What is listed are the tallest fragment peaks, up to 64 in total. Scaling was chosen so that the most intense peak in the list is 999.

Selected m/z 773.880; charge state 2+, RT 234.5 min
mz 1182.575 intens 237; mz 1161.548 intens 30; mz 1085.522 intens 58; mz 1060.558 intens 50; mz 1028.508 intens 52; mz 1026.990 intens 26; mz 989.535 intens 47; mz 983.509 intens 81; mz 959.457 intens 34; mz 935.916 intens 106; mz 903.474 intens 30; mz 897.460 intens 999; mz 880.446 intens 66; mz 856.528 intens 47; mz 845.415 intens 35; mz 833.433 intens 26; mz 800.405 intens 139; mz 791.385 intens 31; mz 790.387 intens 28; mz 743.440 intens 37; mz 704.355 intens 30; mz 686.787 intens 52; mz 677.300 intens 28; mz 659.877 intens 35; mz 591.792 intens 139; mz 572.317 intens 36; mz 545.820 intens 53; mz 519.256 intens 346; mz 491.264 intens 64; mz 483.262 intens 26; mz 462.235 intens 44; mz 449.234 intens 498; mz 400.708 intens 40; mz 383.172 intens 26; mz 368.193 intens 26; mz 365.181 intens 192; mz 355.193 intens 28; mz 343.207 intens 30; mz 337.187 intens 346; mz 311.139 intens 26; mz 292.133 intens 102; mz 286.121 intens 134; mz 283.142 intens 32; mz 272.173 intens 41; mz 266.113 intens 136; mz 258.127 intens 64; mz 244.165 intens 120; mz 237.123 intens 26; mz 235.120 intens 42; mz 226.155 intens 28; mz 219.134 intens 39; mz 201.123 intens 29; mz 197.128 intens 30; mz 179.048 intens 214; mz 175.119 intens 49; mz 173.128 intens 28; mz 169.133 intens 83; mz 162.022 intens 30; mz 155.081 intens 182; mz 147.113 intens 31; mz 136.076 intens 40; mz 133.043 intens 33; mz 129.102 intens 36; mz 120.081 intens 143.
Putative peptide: (pyro)-QGPVPGMPPMTQAPR
Certainty: confident
Alternative assignments: none close
PTMs: cyclisation to pyroglutamate on the N-terminus
Molecular formula: C67H107N19O19S2
Monoisotopic mass: 1545.7432 Da
Cleavages seen: 10 of 14
Order not shown by the fragments: Q1-P3, P9-M10, T11-Q12
Ion assignments: 175.119 -> y1; 272.173 -> y2; 343.207 -> y3; 572.317 -> y5; 800.405 -> y7; 400.708 -> y7^2; 897.460 -> y8; 449.234 -> y8^2; 1028.508 -> y9; 1085.522 -> y10; 1182.575 -> y11; 591.792 -> y11^2; 266.113 -> b3; 365.181 -> b4; 462.235 -> b5; 519.256 -> b6; 337.187 -> a4; 491.264 -> a6; 155.081 -> GP internal; 169.133 -> PV-CO internal; 197.128 -> PV internal; 286.121 -> PGM internal; 383.172 -> PGMP internal

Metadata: Species: Homo sapiens. Sample details: material: peripheral blood mononuclear cell nuclear extract; treatment: none (nuclear proteome); extract: nuclear extract, FASP digest; method: label-free, SAX fractionation; fraction: SAX pH 11. Fragmentation used: HCD.